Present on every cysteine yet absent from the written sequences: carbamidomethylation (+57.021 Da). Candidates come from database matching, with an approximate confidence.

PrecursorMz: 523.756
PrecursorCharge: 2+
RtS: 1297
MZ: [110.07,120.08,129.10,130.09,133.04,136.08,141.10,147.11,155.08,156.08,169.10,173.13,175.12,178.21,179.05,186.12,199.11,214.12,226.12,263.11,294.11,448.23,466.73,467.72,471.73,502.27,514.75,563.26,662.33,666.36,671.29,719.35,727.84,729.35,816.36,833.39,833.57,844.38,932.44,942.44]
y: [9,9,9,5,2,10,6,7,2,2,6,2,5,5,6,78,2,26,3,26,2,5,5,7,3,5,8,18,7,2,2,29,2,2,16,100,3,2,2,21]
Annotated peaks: 133.04 -> imm. C(cam); 179.05 -> y1; 186.12 -> a2; 214.12 -> b2; 448.23 -> y3; 466.73 -> y8^2+; 514.75 -> precursor-H2O^2+; 563.26 -> y4; 662.33 -> y5; 719.35 -> y6; 816.36 -> y7-NH3; 833.39 -> y7
Ranking:
1. NVNGVDRLC (99%)
Monoisotopic mass: 1045.4975 Da | Intensity explained: 65% | Termini: one end was not made by the enzyme

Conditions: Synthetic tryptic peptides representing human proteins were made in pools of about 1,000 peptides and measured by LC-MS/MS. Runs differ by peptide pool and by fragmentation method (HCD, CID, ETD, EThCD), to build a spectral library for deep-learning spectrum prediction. Sample conditions: run type: standard; material: synthetic tryptic peptide pool. The mass spectrometer used was Orbitrap Fusion ETD, with HCD as the fragmentation method. Origin: chemical peptide synthesis.